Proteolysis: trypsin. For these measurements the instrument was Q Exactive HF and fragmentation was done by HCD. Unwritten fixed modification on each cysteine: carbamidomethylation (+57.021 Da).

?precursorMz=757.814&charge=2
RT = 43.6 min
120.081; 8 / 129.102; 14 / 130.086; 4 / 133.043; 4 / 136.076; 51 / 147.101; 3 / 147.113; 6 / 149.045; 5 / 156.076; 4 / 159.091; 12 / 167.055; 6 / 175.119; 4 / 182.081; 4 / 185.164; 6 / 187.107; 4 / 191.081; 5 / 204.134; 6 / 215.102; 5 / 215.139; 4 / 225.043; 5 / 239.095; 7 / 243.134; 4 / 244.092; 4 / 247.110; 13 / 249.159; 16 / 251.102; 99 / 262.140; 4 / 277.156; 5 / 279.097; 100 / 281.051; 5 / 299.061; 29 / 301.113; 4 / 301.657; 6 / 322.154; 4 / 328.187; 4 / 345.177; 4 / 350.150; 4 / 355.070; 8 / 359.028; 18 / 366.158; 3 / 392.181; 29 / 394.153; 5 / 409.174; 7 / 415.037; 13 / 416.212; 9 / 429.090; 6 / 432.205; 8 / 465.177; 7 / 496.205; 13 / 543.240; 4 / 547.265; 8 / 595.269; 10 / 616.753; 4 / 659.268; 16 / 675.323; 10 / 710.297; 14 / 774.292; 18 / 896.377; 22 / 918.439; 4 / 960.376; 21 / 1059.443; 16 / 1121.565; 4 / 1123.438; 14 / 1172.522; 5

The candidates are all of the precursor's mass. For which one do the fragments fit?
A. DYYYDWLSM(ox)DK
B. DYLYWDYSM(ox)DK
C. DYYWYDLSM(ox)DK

It is B, DYLYWDYSM(ox)DK. Ion matches (b and y): 5 for A, 10 for B and 5 for C.

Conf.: 0.99
Fragment annotation:
mz,ion
129.102,y1-H2O+
130.086,y1-NH3+
136.076,imm Y
147.113,y1+
159.091,imm W
249.159,internal YL-CO
251.102,a2+
262.140,y2+
277.156,internal YL
279.097,b2+
322.154,internal YW-CO
345.177,y3-CH4SO+
350.150,internal YW
392.181,b3+
409.174,y3+
432.205,y4-CH4SO+
465.177,internal YWD
496.205,y4+
595.269,y5-CH4SO+
659.268,y5+
710.297,y6-CH4SO+
774.292,y6+
896.377,y7-CH4SO+
960.376,y7+
1059.443,y8-CH4SO+
1123.438,y8+
1172.522,y9-CH4SO+